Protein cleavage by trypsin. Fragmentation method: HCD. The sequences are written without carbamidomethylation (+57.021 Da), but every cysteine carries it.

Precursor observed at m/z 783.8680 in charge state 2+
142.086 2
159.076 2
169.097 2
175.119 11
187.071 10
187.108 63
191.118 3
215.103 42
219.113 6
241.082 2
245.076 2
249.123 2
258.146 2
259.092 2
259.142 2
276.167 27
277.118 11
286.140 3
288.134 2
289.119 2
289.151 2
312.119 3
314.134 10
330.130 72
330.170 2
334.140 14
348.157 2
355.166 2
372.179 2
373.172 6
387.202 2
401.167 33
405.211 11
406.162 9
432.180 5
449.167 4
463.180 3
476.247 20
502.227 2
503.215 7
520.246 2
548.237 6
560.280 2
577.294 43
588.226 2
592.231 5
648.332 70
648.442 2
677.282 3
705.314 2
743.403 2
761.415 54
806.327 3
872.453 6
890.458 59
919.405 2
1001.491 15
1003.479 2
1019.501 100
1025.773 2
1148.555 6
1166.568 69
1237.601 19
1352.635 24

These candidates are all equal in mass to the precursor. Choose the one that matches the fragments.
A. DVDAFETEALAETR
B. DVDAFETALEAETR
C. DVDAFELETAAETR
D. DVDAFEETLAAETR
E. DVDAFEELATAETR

The answer is E. Ion types: b and y; matched: 14 for A, 14 for B, 16 for C, 16 for D and 19 for E.

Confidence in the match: 0.99
Explained peaks: 159.08 (internal-DA-CO), 175.12 (y1), 187.07 (internal-DA), 187.11 (a2), 191.12 (internal-AF-CO), 215.10 (b2), 219.11 (internal-AF), 241.08 (internal-EE-H2O), 249.12 (internal-FE-CO), 259.09 (internal-EE), 259.14 (y2-NH3), 276.17 (y2), 277.12 (internal-FE), 286.14 (internal-VDA), 312.12 (b3-H2O), 330.13 (b3), 334.14 (internal-DAF), 348.16 (internal-AFE), 372.18 (internal-EEL), 373.17 (a4), 387.20 (y3-H2O), 401.17 (b4), 405.21 (y3), 406.16 (internal-FEE), 463.18 (internal-DAFE), 476.25 (y4), 548.24 (b5), 577.29 (y5), 648.33 (y6), 677.28 (b6), 743.40 (y7-H2O), 761.42 (y7), 806.33 (b7), 872.45 (y8-H2O), 890.46 (y8), 919.41 (b8), 1001.49 (y9-H2O), 1019.50 (y9), 1148.56 (y10-H2O), 1166.57 (y10), 1237.60 (y11), 1352.64 (y12)